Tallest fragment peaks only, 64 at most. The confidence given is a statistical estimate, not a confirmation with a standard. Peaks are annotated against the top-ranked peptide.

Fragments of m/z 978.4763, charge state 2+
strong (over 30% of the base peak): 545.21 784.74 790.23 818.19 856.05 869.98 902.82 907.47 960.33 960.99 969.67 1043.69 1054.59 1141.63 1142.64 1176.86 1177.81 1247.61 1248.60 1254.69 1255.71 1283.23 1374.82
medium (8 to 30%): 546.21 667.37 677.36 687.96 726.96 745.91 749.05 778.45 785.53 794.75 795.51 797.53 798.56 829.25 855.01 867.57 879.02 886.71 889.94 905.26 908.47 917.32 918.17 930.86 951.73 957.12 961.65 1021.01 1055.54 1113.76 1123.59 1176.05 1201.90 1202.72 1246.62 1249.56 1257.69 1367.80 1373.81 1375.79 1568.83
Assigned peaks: 677.36: y7, 778.45: y8, 907.47: y9, 1054.59: y10, 1141.63: y11, 1254.69: y12, 1367.80: y13, 1568.83: y16, 879.02: y18++, 1123.59: y11-H2O, 797.53: b9-H2O, 969.67: p-H2O++, 908.47: y9 isotope, 1055.54: y10 isotope, 1142.64: y11 isotope, 1255.71: y12 isotope
Leading candidate: QATSGGSLLSFETGSVEASK
ID confidence: very likely
Also possible: nothing close
Theoretical neutral mass: 1954.9484 Da; Intensity explained: 31%; Bonds covered: 9 of 19; From protein: cysteine-S-conjugate beta-lyase (CHLRE_16g669550v5, A0A2K3CUB3); Protein positions: 542-561; Measured neutral mass: 1954.938 Da; Order not fixed by the main ion series: Q1-A2, T3-S4, G5-S7, G14-K20

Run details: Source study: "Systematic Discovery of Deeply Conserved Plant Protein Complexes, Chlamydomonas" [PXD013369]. Species of origin: Chlamydomonas reinhardtii. Enzyme used for proteolysis: trypsin. Expect fragment mass errors of up to 0.5 m/z.